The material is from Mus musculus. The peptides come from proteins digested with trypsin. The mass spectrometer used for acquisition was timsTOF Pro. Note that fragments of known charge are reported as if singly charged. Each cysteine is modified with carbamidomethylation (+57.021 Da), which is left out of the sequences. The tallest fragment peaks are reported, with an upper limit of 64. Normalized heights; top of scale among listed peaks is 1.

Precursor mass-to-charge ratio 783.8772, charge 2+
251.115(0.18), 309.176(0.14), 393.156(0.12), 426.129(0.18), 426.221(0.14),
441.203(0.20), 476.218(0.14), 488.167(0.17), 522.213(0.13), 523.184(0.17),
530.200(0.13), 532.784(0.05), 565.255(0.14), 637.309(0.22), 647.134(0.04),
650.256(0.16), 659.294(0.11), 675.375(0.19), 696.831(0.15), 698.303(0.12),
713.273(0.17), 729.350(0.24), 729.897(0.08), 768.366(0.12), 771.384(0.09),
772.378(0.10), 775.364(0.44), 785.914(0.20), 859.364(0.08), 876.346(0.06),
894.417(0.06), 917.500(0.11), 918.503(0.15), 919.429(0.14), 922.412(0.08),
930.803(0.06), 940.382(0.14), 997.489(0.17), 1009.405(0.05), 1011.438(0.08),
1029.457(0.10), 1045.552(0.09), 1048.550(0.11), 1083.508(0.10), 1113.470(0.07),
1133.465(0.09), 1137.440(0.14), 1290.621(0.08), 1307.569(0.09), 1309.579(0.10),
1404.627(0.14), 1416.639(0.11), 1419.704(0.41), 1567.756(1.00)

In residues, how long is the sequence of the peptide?
It has 13 residues.

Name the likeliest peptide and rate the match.
FMNEQKDDEVAIK 0.99

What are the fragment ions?
393.156,b3
650.256,b5
771.384,y7-H2O
772.378,y7-NH3
775.364,precursor-NH3++
876.346,b7-NH3
917.500,y8
1045.552,y9
1137.440,b9
1307.569,b11
1419.704,y12

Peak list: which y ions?
y8, y9 and y12.

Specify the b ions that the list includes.
b3, b5, b9 and b11.